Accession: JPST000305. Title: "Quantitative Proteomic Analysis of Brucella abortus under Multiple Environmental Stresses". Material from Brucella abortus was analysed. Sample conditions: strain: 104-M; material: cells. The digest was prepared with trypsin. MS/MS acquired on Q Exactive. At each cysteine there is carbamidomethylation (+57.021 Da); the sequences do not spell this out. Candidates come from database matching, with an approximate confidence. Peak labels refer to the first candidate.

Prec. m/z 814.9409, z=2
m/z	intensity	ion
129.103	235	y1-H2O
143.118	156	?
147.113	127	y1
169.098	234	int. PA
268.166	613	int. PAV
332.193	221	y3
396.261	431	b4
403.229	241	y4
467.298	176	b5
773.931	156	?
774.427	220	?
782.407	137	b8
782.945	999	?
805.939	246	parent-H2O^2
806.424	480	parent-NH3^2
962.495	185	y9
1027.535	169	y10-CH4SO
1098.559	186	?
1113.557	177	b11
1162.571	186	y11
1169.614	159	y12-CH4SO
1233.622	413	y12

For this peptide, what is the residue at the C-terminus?
K = lysine.

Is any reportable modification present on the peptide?
Yes, this peptide carries oxidation on M11.

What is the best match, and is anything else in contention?
KPAVAAEDLAM[Oxidation]IAGQK
Conf.: confident, 99%

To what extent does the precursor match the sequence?
Theory gives m/z 814.9374; the error is then +4.2 ppm.

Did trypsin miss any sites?
Zero.

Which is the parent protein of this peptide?
Large ribosomal subunit protein uL5 (rplE, Q57CS0), residues 55 to 70.

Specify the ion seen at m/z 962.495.
It is y9 at m/z 962.495: the last 9 residues (DLAMIAGQK), charge 1+.